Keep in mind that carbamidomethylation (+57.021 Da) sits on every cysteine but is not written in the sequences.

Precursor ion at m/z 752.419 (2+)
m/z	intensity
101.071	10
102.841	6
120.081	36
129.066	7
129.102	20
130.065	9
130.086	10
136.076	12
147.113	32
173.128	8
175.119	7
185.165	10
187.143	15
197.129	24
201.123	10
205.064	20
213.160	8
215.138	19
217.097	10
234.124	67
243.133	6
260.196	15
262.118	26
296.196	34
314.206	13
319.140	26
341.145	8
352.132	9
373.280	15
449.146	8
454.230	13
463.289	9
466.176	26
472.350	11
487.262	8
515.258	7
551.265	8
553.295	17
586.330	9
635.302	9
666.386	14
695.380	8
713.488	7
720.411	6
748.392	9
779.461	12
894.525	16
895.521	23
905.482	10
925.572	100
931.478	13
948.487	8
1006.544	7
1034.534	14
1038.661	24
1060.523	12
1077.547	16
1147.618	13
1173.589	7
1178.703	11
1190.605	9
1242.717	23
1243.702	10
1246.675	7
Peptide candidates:
1. NFGM[+15.9949]LPDQIVLLK (0.99)
Molecular formula: C69H114N16O19S | Matched intensity: 57% | Protein: UTP-monosaccharide-1-phosphate uridylyltransferase (AXG93_1913s1990, A0A176WJ05) | Location: 210-222 | Protein's organism: Marchantia polymorpha | Residues whose order the peaks leave open: N1-F2, P6-D7, Q8-I9
Annotation: {"y8": 925.572, "a2": 234.124, "imm F": 120.081, "y1": 147.113, "b2": 262.118, "b3": 319.140, "b4": 466.176, "y9": 1038.661, "y11": 1242.717, "y1-H2O": 129.102, "int. GM[+15.9949]": 205.064, "int. PDQIV": 553.295, "y3": 373.280, "y2": 260.196, "int. PDQIVL": 666.386, "int. LPDQ": 454.230, "y4": 472.350, "imm Q": 101.071, "y1-NH3": 130.086, "int. IV-CO": 185.165, "y8²⁺": 463.289, "int. FGM[+15.9949]": 352.132, "int. PDQ": 341.145, "b4-NH3": 449.146, "int. IV": 213.160, "y6": 713.488, "b5-CH4SO": 515.258}

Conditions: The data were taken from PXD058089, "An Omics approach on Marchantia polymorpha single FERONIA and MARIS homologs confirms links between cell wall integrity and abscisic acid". Biological source: Marchantia polymorpha. Experimental condition: run type: fraction series; material: thallus with rhizoids; pooled conditions: Tak-1, Tak-2, Mpfer-1, Mpmri-1; extract: strong cation exchange fractionation; fraction: SCX fraction 7. Digest: trypsin. Instrument: Q Exactive Plus; fragmentation: HCD.